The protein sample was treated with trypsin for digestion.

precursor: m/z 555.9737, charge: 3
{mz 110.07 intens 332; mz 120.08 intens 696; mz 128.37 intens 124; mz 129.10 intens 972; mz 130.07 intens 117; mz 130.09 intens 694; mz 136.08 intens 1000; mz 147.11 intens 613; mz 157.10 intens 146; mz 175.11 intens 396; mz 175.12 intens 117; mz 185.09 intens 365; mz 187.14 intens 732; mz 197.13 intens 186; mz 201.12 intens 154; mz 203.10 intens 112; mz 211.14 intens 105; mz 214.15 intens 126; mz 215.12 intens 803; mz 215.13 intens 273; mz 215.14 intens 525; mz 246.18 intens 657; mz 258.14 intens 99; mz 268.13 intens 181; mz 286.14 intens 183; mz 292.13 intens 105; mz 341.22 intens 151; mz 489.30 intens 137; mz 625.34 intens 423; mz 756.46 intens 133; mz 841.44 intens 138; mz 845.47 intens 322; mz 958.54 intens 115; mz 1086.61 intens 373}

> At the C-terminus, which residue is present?
That is lysine (K).

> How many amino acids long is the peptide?
Residue count: 15.

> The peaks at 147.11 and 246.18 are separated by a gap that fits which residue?
They sit 99.07 apart, and that matches valine (V) (residue mass 99.07).

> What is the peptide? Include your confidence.
  TTTLYGALNEIKDVK	99%

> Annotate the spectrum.
147.11 -> y1, 246.18 -> y2, 489.30 -> y4, 845.47 -> y7, 1086.61 -> y10, 625.34 -> y11++, 203.10 -> b2, 129.10 -> y1-H2O, 130.09 -> y1-NH3, 185.09 -> b2-H2O, 286.14 -> b3-H2O, 175.11 -> a2, 187.14 -> int TL-CO, 197.13 -> int TL-H2O, 215.14 -> int TL, 292.13 -> int YGA, 136.08 -> imm Y

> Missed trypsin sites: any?
Uncut after K12; total 1.

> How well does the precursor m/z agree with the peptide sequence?
The calculated m/z comes out at 555.9734, for an error of +0.5 ppm.